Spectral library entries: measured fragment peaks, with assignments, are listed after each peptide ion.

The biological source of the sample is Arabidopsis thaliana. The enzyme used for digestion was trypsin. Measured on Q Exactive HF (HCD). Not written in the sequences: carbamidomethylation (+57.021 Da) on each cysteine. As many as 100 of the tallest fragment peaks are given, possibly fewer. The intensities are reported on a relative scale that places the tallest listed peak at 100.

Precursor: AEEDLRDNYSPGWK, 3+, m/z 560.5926
101.0713/5
102.0553/36 (imm(E))
110.0642/6
110.0715/55
119.0491/7
120.0810/19
129.1023/37 (y1-H2O)
130.0649/5
130.0860/10 (y1-NH3)
136.0758/93 (imm(Y))
147.1126/29 (y1)
148.4085/4
155.0813/36 (PG internal)
159.0779/5
159.0920/33 (imm(W))
170.0599/7
173.0922/100 (a2)
173.1284/64
175.1190/25
192.1017/5
198.8721/4
201.0878/52 (b2)
201.1233/11
209.1394/8
209.9644/38
225.0981/7
233.0905/6 (YS-H2O internal)
237.1250/7
244.0937/6
244.1358/5 (y4²⁺)
245.0771/8 (ED internal)
249.0970/4
251.1027/9 (YS internal)
279.0975/10
302.0861/19
304.1611/22
314.1732/5
333.1921/18 (y2)
340.1456/7
341.1582/6 (PGW internal)
416.2632/6
417.2492/5
459.2047/5
460.7242/5
481.8338/25
487.2691/50 (y4)
499.8464/11
517.2308/18
546.7484/5
551.2424/6
574.2941/6 (y5)
579.3242/8
583.2715/9
617.3099/6
618.3137/34 (y10²⁺)
631.2867/7
675.8215/21 (y11²⁺)
731.3362/20 (y12-H2O²⁺)
739.3427/7
740.3495/77 (y12²⁺)
764.3724/9
765.4095/5
795.8586/8 (y13-H2O²⁺)
804.8641/8 (y13²⁺)
817.3468/10
840.3879/19 (precursor²⁺)
907.3995/6
917.3943/10
918.4046/43
955.4051/9
993.4216/8
Assignment confidence: 0.99

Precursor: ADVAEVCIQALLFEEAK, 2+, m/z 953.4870
101.0711/3 (imm(Q))
110.0710/3
119.8063/3
120.0812/13 (imm(F))
129.1019/13 (y1-H2O)
134.3464/3
136.0746/5
146.9594/3
147.1126/18 (y1)
149.3785/3
158.0919/3
171.1127/7 (VA internal)
173.0904/3 (AE-CO internal)
175.1186/13
187.0710/8 (b2)
187.1075/4 (DV-CO internal)
201.0874/26 (AE internal)
201.1232/6 (y2-NH3)
209.1399/4
215.1019/4 (DV internal)
217.0813/5
218.1494/18 (y2)
221.0917/4
228.1329/3
229.1191/5 (EV internal)
258.1445/6 (a3)
260.1063/6 (VC internal)
272.1227/7
274.1199/3 (CI internal)
277.1180/4 (FE internal)
282.1796/5
286.1068/5
286.1398/100 (b3)
300.1551/45 (VAE internal)
301.9686/31
307.7068/3
311.1719/4
312.1560/5
316.1125/6
329.1812/18 (y3-H2O)
339.1656/6 (b4-H2O)
340.1895/3
347.1911/14 (y3)
357.1758/41 (b4)
369.1778/5
370.1663/3
371.1373/4
387.1484/7
388.9048/3
397.1718/12
399.2238/5 (VAEV internal)
411.2248/4
415.1823/20 (DVAE internal)
440.2132/6
441.1942/5
458.2185/24 (y4-H2O)
460.1830/4 (AEVC internal)
468.2082/14 (b5-H2O)
473.2220/6
476.2357/25 (y4)
481.7237/3
486.2182/88 (b5)
496.2424/4
514.2513/4
540.2723/6
557.2911/12 (a6)
567.2768/5 (b6-H2O)
585.2832/25 (b6)
586.2972/7
608.4996/3
623.3038/50 (y5)
624.2985/7
646.2494/5
702.3760/4
719.7477/3
736.3859/34 (y6)
745.3232/17 (b7)
754.9725/5
849.4710/18 (y7)
858.4015/5 (b8)
920.5110/41 (y8)
921.4998/24
921.9720/15
986.4673/5 (b9)
1030.5376/5
1031.5386/14 (y9-NH3)
1048.5663/57 (y9)
1057.4857/6 (b10)
1131.5057/7
1161.6565/36 (y10)
1162.6407/20
1244.5734/4
1304.6621/5 (y11-NH3)
1321.6846/86 (y11)
1420.7535/38 (y12)
1549.7775/20 (y13)
1621.8228/6
1827.2610/4
Assignment confidence: 0.99

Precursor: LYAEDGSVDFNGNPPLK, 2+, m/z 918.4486
102.5139/6
136.0758/11 (imm(Y))
147.1123/11 (y1)
175.1203/7
208.5830/59
208.6073/16
249.1606/48 (a2)
277.1557/47 (b2)
286.1402/13
302.0711/16
302.1110/19
348.1927/11 (b3)
454.3026/100 (y4)
588.3161/7
739.4189/7 (y7)
770.3278/6
1001.5019/32 (y9)
1100.5701/11 (y10)
1244.6260/20 (y12)
1245.6058/6
1321.6168/9
1359.6533/11 (y13)
1475.7515/7
1488.6831/9 (y14)
1559.7422/11 (y15)
Assignment confidence: 0.99

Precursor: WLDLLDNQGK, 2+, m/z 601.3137
100.2696/3
101.0718/1 (imm(Q))
110.0717/5
120.0812/6
129.1023/12 (y1-H2O)
130.0653/19
130.0863/1 (y1-NH3)
131.0819/1
132.0808/12
136.0756/6
143.1179/1
144.0814/3
147.1130/5 (y1)
157.0967/1
159.0792/1
159.0916/56 (imm(W))
160.0754/1
170.0450/1
170.0601/23
170.0754/2
173.1291/1
175.1192/1
183.1504/1
185.0727/1
186.1256/1 (y2-H2O)
187.0868/9
187.1038/1
198.1278/4
200.1433/17
201.1229/4 (LD-CO internal)
204.1339/9 (y2)
210.1271/1
213.0869/4
215.1387/5
226.1199/1
227.1536/10
229.1185/8 (LD internal)
243.1349/4
247.1447/2
255.1180/1
255.1491/55
260.1964/2
272.1757/100 (a2)
283.1443/17
300.1204/4
300.1704/18 (b2)
302.0820/6
310.1561/1
312.1542/1
314.1812/3 (y3-H2O)
315.1662/5 (y3-NH3)
326.1777/1
332.1903/6 (y3)
342.2016/8 (LDL internal)
352.1663/1
360.1871/1
371.1907/1
372.1781/1
380.1592/10
389.2387/3
398.1718/20
411.1991/1
412.1877/2
415.1991/21 (b3)
416.1950/1
427.2148/1
429.2083/6 (y4-NH3)
446.2359/22 (y4)
455.2140/3
471.2214/2 (LDNQ internal)
483.2607/4
488.3080/1
498.2433/1
500.2836/2 (a4)
511.2520/2
528.2823/1 (b4)
544.2356/6 (y5-NH3)
561.2634/32 (y5)
571.2713/2
584.2936/1
592.7989/7 (precursor-NH3²⁺)
596.3338/1
657.3212/3 (y6-NH3)
674.3468/36 (y6)
682.3048/1
699.3294/2
702.3895/2
787.4308/24 (y7)
867.4094/1
868.4109/1
884.4415/5 (y8-H2O)
885.4288/7 (y8-NH3)
902.4579/96 (y8)
910.4500/1
998.5067/1
1015.5427/26 (y9)
1071.5258/1
1073.5052/1
1169.8254/1
Assignment confidence: 0.99

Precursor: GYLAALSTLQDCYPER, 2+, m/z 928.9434
103.9786/8
121.7185/10
129.1026/40
136.0757/17 (imm(Y))
147.1128/8
167.1537/9
185.1645/12
193.0973/13 (a2)
221.0927/19 (b2)
226.1188/16
234.1446/19
244.1278/14
259.3781/9
302.0945/97
304.0324/9
334.1754/49 (b3)
355.1607/12
373.1727/35
401.2142/52 (y3)
405.2125/12 (b4)
448.2548/20 (a5)
459.2653/10
476.2503/39 (b5)
589.3340/18 (b6)
754.0527/9
839.3281/10 (y6)
967.3867/43 (y7)
1046.5349/16
1080.4766/18 (y8)
1181.5247/38 (y9)
1264.5784/11
1268.5546/100 (y10)
1341.8313/10
1381.6398/38 (y11)
1383.7274/17
1452.6754/14 (y12)
1747.5281/11
Assignment confidence: 0.99